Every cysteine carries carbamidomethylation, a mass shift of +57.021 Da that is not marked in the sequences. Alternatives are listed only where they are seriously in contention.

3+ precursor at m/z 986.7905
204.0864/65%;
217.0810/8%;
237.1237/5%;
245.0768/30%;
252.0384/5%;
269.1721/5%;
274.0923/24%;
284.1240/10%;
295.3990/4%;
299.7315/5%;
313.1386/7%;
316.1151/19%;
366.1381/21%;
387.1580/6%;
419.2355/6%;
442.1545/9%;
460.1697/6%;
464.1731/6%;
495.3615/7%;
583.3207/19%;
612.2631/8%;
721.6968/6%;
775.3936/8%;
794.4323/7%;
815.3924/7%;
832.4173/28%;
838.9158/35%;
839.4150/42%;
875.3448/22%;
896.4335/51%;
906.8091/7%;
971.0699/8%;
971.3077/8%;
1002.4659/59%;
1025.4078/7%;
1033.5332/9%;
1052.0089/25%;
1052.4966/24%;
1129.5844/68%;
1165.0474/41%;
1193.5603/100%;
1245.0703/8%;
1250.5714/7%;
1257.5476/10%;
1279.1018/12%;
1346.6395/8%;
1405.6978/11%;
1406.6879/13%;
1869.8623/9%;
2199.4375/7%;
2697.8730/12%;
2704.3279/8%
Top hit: DEASGIGPEVPDDRDFEPSLGPVCPFR, probability 0.99
Modifications: only the fixed ones; Chemical formula: C128H192N34O45S; Monoisotopic mass: 2957.3502 Da; Precursor error: -0.2 ppm; Cleavages seen: 15 of 26; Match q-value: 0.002; Source protein: Decorin (DCN, P07585); Position in protein: 31-57; Species: Homo sapiens; Neutral mass: 2957.350 Da; Specificity: one end was not made by the enzyme; Order taken from the database: D1-E2, S4-G5, P8-E9, R14-D15, F16-E17, P18-L20, P22-C24, P25-R27
Peak labels:
* 217.0810 = a2
* 245.0768 = b2
* 284.1240 = int. GPE
* 316.1151 = b3
* 419.2355 = y3
* 442.1545 = b5-H2O
* 460.1697 = b5
* 612.2631 = b7-H2O
* 775.3936 = y6
* 815.3924 = y7-NH3
* 832.4173 = y7
* 838.9158 = y14(2+)
* 839.4150 = y14(2+) iso1
* 896.4335 = y15(2+)
* 1002.4659 = y17(2+)
* 1052.0089 = y18(2+)
* 1052.4966 = b11
* 1129.5844 = y10
* 1165.0474 = y20(2+)
* 1193.5603 = y21(2+)
* 1405.6978 = y12

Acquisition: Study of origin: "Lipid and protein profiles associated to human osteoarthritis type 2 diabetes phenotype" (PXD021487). Species: Homo sapiens. Sample conditions: material: cartilage tissue; clinical group: osteoarthritis; extract: tryptic peptide digest. The sample was digested using trypsin. Fragmentation was carried out by HCD, with Q Exactive as the instrument.